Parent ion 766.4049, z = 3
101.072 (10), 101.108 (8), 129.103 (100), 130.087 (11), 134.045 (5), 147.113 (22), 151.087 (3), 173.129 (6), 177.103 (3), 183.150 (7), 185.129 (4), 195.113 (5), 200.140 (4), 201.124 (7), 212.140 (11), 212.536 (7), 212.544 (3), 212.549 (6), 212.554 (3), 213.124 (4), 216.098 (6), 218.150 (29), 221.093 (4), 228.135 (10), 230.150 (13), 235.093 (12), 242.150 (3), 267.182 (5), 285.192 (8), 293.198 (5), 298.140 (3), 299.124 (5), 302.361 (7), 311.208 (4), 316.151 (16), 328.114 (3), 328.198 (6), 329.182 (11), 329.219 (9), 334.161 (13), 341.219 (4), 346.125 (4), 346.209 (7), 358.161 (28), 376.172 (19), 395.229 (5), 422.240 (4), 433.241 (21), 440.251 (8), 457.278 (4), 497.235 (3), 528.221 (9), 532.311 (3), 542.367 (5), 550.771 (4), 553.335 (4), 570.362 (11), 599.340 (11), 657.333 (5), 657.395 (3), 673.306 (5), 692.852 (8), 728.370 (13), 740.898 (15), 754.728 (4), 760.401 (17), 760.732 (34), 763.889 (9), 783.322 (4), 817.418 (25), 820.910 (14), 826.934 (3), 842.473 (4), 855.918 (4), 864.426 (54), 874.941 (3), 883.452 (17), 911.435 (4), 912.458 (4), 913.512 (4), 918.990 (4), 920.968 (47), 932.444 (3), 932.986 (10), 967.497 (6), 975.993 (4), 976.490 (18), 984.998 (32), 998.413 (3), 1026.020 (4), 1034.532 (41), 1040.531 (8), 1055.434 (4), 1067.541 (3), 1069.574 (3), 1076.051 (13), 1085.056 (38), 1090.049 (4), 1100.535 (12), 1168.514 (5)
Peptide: KTVQLSNAAAGRPADNGNVSQAK
Assignment confidence: very high, 99%
Modifications: none; Chemical formula: C94H161N33O34; Calculated monoisotopic mass: 2296.1884 Da; Mass error: +2.0 ppm; Intensity explained: 75%; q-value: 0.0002; Neutral mass: 2296.193 Da; Residues the ladder does not order: G11-R12, P13-A14, N16-N18
Identified fragments: 147.113 (y1) | 218.150 (y2) | 346.209 (y3) | 433.241 (y4) | 532.311 (y5) | 817.418 (y8) | 932.444 (y9) | 1100.535 (y11) | 550.771 (y11^2) | 657.333 (y13^2) | 692.852 (y14^2) | 728.370 (y15^2) | 763.889 (y16^2) | 820.910 (y17^2) | 864.426 (y18^2) | 920.968 (y19^2) | 984.998 (y20^2) | 1034.532 (y21^2) | 1085.056 (y22^2) | 230.150 (b2) | 329.219 (b3) | 457.278 (b4) | 570.362 (b5) | 657.395 (b6) | 842.473 (b8) | 913.512 (b9) | 599.340 (b12^2) | 740.898 (b15^2) | 883.452 (b18^2) | 932.986 (b19^2) | 1040.531 (b21^2) | 1076.051 (b22^2) | 129.103 (y1-H2O) | 130.087 (y1-NH3) | 200.140 (y2-H2O) | 201.124 (y2-NH3) | 328.198 (y3-H2O) | 329.182 (y3-NH3) | 855.918 (y18-NH3^2) | 912.458 (y19-NH3^2) | 975.993 (y20-H2O^2) | 1026.020 (y21-NH3^2) | 212.140 (b2-H2O) | 213.124 (b2-NH3) | 311.208 (b3-H2O) | 440.251 (b4-NH3) | 553.335 (b5-NH3) | 874.941 (b18-NH3^2) | 967.497 (b20-H2O^2) | 1067.541 (b22-NH3^2) | 101.108 (a1) | 542.367 (a5) | 760.401 (parent-H2O^3) | 760.732 (parent-NH3^3) | 216.098 (int SQ) | 228.135 (int VQ) | 242.150 (int QL) | 341.219 (int VQL) | 101.072 (immonium Q)

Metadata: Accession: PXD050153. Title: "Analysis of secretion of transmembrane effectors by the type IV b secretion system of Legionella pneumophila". Sample source (organism): Legionella pneumophila. Proteins were subjected to digestion with trypsin. MS2 spectra: HCD, acquired on Q Exactive.